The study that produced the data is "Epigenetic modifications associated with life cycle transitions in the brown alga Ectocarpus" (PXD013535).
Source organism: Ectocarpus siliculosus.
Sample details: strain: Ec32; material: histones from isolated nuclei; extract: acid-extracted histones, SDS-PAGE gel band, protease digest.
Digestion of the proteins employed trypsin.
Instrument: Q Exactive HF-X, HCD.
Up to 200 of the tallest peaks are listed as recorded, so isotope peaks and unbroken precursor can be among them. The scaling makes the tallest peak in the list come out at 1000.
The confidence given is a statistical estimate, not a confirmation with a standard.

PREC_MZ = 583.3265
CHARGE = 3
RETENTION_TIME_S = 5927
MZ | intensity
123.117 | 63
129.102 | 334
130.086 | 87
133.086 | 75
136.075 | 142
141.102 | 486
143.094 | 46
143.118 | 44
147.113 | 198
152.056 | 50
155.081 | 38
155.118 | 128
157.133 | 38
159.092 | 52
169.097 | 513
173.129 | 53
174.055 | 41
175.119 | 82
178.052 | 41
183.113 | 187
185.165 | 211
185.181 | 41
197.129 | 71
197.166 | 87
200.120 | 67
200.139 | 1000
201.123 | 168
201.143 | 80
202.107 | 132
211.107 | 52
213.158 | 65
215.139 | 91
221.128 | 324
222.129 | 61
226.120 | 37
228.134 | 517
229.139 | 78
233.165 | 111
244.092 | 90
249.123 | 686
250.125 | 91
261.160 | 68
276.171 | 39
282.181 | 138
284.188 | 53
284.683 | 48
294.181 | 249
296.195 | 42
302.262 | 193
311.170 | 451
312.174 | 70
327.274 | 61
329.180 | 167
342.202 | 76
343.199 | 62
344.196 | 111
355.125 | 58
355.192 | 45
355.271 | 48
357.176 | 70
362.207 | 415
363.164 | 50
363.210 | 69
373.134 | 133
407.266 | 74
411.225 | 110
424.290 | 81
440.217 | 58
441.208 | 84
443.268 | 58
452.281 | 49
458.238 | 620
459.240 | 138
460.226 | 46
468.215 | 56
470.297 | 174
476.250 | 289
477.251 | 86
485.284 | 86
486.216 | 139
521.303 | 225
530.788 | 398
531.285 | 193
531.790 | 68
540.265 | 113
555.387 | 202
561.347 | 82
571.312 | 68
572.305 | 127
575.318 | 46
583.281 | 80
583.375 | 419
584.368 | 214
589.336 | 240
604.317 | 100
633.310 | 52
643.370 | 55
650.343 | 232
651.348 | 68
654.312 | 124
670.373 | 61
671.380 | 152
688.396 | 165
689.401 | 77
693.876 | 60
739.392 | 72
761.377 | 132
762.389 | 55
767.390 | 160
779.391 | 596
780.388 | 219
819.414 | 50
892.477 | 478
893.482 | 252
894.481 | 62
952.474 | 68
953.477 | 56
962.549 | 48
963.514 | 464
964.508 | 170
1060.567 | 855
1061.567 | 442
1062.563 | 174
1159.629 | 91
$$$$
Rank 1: NITFIVPAIEENLFK
How sure: high, 99%
PTMs: none
Formula: C83H130N18O23
Calculated monoisotopic mass: 1746.9556 Da
Explained intensity: 74%
Protein's organism: Ectocarpus siliculosus
Measured neutral mass: 1746.958 Da
Annotation: 147.11: y1, 294.18: y2, 407.27: y3, 521.30: y4, 261.16: y4(2+), 650.34: y5, 779.39: y6, 892.48: y7, 963.51: y8, 1060.57: y9, 530.79: y9(2+), 1159.63: y10, 228.13: b2, 329.18: b3, 476.25: b4, 589.34: b5, 688.40: b6, 129.10: y1-18, 130.09: y1-17, 276.17: y2-18, 761.38: y6-18, 211.11: b2-17, 311.17: b3-18, 458.24: b4-18, 572.31: b5-17, 671.38: b6-17, 200.14: a2, 141.10: PA-28 internal, 169.10: PA internal, 185.17: IV-28 internal, 197.13: VP internal, 213.16: IV internal, 215.14: IT internal, 221.13: TF-28 internal, 244.09: EN internal, 249.12: TF internal, 282.18: PAI internal, 344.20: ITF-18 internal, 355.13: EEN-18 internal, 357.18: ENL internal, 362.21: ITF internal, 373.13: EEN internal, 411.23: PAIE internal, 486.22: IEEN internal, 540.27: PAIEE internal, 654.31: PAIEEN internal, 201.14: a2+i, 222.13: TF-28 internal+i, 229.14: b2+i, 250.13: TF internal+i, 312.17: b3-18+i, 363.21: ITF internal+i, 459.24: b4-18+i, 477.25: b4+i, 531.29: y9(2+)+i, 531.79: y9(2+)+2i, 651.35: y5+i, 689.40: b6+i, 780.39: y6+i, 893.48: y7+i, 894.48: y7+2i, 1061.57: y9+i, 1062.56: y9+2i